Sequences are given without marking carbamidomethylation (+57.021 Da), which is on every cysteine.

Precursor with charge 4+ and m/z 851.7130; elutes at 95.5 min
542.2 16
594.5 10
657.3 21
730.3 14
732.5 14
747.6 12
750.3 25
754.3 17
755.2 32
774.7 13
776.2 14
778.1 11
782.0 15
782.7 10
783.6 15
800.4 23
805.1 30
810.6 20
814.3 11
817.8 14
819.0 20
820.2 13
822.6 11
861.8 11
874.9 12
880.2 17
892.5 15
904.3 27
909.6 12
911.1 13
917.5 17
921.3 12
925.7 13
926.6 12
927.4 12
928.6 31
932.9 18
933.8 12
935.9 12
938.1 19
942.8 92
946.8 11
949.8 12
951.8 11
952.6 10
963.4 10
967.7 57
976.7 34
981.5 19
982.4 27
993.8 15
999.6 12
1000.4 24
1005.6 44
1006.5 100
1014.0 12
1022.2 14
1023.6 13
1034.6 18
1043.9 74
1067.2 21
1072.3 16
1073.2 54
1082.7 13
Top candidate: DQKAVDAKLLPAIKAIPNM[Oxidation]KEYLAASFALSNG, 90%
Modified residues: oxidation on M19; Elemental formula: C153H251N39O46S; Calculated mass: 3402.8221 Da; Explained intensity: 4%; Bond coverage: 2 of 31; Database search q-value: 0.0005; From protein: Large ribosomal subunit protein eL6 (rpl6, P79071); Position in protein: 156-187; Residues whose order the peaks leave open: D1-D6, A7-L10, P11-G32
Labelled peaks: b6 657.3; b10 1082.7; b5 or b10^2 542.2

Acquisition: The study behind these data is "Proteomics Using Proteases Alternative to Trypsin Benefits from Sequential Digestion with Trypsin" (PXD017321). This sample is of Schizosaccharomyces pombe OY26 origin. Experimental condition: strain: oy26; material: whole cell lysate; extract: in-gel digest with AspN. Cleavage enzyme: Asp-N. Fragment spectra were generated by CID and measured on LTQ Orbitrap Elite. Expect fragment mass errors of up to 0.5 m/z.